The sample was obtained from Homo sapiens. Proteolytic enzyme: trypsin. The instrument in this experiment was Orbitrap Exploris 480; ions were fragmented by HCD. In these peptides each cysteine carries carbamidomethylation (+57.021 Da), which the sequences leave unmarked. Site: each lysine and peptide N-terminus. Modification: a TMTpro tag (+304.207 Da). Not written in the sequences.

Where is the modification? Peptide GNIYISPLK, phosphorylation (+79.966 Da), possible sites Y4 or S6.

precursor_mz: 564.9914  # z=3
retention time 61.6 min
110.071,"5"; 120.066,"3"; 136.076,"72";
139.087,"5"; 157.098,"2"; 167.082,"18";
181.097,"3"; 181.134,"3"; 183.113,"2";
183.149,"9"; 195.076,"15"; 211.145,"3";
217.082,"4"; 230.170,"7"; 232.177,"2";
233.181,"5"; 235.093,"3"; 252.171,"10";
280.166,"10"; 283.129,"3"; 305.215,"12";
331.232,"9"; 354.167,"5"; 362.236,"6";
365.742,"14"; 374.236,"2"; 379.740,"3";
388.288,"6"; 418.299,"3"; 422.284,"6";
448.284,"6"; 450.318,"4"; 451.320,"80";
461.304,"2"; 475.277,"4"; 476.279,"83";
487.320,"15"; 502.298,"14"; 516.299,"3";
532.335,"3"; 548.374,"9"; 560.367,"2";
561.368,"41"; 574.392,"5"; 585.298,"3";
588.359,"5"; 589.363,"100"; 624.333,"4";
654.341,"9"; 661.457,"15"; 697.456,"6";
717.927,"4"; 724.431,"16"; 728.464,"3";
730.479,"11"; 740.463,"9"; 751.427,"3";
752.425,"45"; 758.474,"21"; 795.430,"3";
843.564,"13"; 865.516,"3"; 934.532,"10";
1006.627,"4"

The modification is assigned to S6: GNIYIS(+79.97)PLK. Checked against b4 at 752.425 and b5 at 865.516: S6 fits, no fit for Y4.

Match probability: 99%
Identified fragments: immonium Y at 136.076 | internal-PL-CO at 183.149 | internal-PL at 211.145 | intact tag at 305.215 | y3²⁺ at 331.232 | b1 at 362.236 | y4-H3PO4²⁺ at 365.742 | y5-H3PO4²⁺ at 422.284 | a2 at 448.284 | y1 at 451.320 | b2 at 476.279 | precursor-H3PO4³⁺ at 532.335 | a3 at 561.368 | b3 at 589.363 | y3 at 661.457 | a4 at 724.431 | y4-H3PO4 at 730.479 | b4 at 752.425 | y5-H3PO4 at 843.564 | b5 at 865.516 | b6-H3PO4 at 934.532 | y6-H3PO4 at 1006.627